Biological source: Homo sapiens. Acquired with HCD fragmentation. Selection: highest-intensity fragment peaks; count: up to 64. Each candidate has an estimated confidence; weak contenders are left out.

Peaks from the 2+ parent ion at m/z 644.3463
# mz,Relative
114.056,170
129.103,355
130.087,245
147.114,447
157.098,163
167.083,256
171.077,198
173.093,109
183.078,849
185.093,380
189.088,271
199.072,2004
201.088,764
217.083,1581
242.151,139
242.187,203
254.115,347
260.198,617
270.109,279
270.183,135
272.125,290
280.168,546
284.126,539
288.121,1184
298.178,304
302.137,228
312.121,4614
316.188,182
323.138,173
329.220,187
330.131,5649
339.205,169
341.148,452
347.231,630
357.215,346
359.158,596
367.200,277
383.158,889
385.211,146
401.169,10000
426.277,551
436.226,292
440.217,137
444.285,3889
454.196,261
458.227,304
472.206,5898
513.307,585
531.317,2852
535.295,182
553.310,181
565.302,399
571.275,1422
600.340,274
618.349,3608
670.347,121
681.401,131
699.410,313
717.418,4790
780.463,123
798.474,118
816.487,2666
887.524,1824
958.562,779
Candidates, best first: {"(ac)-ASEAAVVSSPSLK": "99%"}
Formula: C55H94N14O21 | Calculated monoisotopic mass: 1286.6718 Da | Precursor mass error: +4.9 ppm | Share of listed intensity explained: 95% | Source protein: Pseudouridylate synthase TRUB1 (TRUB1, Q8WWH5) | Position in protein: 3-15 | Protein's organism: Homo sapiens | Precursor neutral mass: 1286.678 Da
Labelled peaks: 147.114: y1 | 260.198: y2 | 347.231: y3 | 444.285: y4 | 531.317: y5 | 618.349: y6 | 717.418: y7 | 816.487: y8 | 887.524: y9 | 958.562: y10 | 114.056: b1 | 201.088: b2 | 330.131: b3 | 401.169: b4 | 472.206: b5 | 571.275: b6 | 670.347: b7 | 129.103: y1-H2O | 130.087: y1-NH3 | 242.187: y2-H2O | 329.220: y3-H2O | 426.277: y4-H2O | 513.307: y5-H2O | 600.340: y6-H2O | 699.410: y7-H2O | 798.474: y8-H2O | 183.078: b2-H2O | 312.121: b3-H2O | 383.158: b4-H2O | 454.196: b5-H2O | 173.093: a2 | 302.137: a3 | 157.098: int SP-CO | 167.083: int SP-H2O | 185.093: int SP | 189.088: int SE-CO | 199.072: int SE-H2O | 217.083: int SE | 242.151: int AAV | 254.115: int EAA-H2O | 270.109: int SEA-H2O | 270.183: int AVV | 272.125: int EAA | 280.168: int PSL-H2O | 288.121: int SEA | 298.178: int PSL | 357.215: int AVVS | 359.158: int SEAA | 385.211: int SPSL